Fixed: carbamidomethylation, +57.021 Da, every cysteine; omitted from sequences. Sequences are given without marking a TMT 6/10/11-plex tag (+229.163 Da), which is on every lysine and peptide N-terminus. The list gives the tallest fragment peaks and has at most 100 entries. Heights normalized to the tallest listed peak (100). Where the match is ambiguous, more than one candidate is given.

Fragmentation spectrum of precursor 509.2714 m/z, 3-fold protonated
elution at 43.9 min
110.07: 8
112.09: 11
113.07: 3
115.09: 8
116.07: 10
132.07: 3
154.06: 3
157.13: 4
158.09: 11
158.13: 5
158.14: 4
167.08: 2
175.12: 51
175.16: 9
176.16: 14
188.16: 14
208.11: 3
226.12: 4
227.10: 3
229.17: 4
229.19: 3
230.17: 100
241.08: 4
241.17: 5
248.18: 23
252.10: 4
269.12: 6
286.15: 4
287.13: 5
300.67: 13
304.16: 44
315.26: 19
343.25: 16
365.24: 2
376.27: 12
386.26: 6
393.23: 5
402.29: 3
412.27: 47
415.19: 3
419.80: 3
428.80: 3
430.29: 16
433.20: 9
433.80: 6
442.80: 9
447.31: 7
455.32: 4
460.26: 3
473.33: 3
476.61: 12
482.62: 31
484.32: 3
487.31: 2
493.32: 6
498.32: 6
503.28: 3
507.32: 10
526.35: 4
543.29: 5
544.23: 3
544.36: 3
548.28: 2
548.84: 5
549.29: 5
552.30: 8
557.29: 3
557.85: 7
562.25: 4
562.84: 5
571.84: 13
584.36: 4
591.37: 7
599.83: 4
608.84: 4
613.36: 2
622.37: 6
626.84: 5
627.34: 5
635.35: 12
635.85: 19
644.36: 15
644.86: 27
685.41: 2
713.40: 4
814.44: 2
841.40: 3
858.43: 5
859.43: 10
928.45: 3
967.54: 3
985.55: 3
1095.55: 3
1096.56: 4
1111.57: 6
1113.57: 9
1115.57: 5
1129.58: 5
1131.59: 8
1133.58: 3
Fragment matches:
- y1 +R, 175.12
- y2 +E, 304.16
- y3 +E, 433.20
- y4 +E, 562.25
- y5++ +K, 460.26
- b1 +I, 343.25
- y1-NH3, 158.09
- y2-H2O, 286.15
- y2-NH3, 287.13
- y3-H2O, 415.19
- y4-H2O, 544.23
- y7-H3PO4++, 543.29
- b2-H3PO4, 412.27
- b4-H3PO4++, 433.80
- b5-H3PO4++, 498.32
- b6-H3PO4++, 562.84
- a1, 315.26
- p-H3PO4+++, 476.61
- internal-PKE, 584.36
- internal-PKEE, 713.40
- R-NH3 immonium, 112.09
- whole tag, 230.17
Interpretation: IS[+79.9663]PKEEER
Confidence: 99%
Mods: phosphorylation on S2
Calculated mass: 1524.7955 Da
Matched intensity: 42%
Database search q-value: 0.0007
Source protein: Protein phosphatase 1 regulatory subunit 12A (PPP1R12A, O14974)

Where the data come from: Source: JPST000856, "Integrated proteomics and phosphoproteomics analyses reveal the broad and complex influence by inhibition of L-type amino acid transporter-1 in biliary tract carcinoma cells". The sample was sourced from Homo sapiens. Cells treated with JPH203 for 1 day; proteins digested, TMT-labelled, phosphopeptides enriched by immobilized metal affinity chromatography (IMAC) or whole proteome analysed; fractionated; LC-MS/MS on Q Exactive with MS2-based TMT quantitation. Proteolysis was carried out with trypsin. Spectrometer: Q Exactive.